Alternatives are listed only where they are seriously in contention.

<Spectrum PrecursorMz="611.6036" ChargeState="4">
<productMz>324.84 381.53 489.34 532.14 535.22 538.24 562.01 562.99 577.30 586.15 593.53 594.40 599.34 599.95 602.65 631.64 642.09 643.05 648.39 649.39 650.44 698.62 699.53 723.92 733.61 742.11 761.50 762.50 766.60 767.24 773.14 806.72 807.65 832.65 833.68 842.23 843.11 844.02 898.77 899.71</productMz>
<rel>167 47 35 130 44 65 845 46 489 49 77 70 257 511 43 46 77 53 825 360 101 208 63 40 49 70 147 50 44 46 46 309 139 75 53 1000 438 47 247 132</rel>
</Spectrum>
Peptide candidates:
* KQLTNLDRVTILSEALPYLQK (confidence 99%)
Modifications: none; Chemical formula: C110H187N29O33; Monoisotopic mass: 2442.3846 Da; Backbone bonds with an ion: 5 of 20; Protein match: acetylglutamate kinase (CHLRE_01g015000v5, A8HPI1); Species: Chlamydomonas reinhardtii; Observed mass: 2442.385 Da
Peak identities: 324.84 y5^2; 562.01 b15^3; 642.09 b11^2; 648.39 y5; 649.39 y5 isotope; 698.62 b12^2 or b6; 742.11 b13^2; 761.50 y6; 762.50 y6 isotope; 806.72 b14^2; 832.65 y7; 842.23 b15^2; 898.77 b16^2

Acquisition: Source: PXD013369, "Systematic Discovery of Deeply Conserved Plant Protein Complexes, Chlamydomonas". The sample derives from Chlamydomonas reinhardtii. Experimental condition: run type: fraction series; strain: UTEX 2337 (cell wall-less); material: whole cells; extract: nuclear extract (CelLytic PN kit); method: size exclusion fractionation (BioSep-SEC-s4000), Orbitrap Fusion; fraction: 27. Protease used: trypsin. The fragment scans are low resolution (about ±0.5 m/z).